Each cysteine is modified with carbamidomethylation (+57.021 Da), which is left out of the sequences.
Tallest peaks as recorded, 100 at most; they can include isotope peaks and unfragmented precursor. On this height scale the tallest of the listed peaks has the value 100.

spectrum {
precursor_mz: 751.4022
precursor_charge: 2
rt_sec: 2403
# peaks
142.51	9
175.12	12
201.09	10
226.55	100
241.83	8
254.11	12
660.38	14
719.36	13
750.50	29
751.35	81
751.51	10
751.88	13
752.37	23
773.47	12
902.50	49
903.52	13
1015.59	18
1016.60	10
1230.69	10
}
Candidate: [Acetyl]-ASANTIELAQTGKR [0.99]
Mods: acetylation on the N-terminus | Formula: C62H108N20O23 | Theoretical neutral mass: 1500.7896 Da | Precursor error: +0.2 ppm | Intensity explained: 31% | Cleavages seen: 7 of 13 | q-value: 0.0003 | Precursor neutral mass: 1500.790 Da
Fragment ions:
175.12	y1 +R
660.38	y6
773.47	y7 +L
902.50	y8 +E
1015.59	y9 +I
1230.69	y11 +NT
201.09	b2 +[Acetyl]-AS
254.11	b3-H2O

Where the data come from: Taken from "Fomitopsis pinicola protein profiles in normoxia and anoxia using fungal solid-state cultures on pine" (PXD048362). The sample comes from Fomitopsis pinicola. For digestion, trypsin was used. Mass spectrometer: Orbitrap Exploris 480.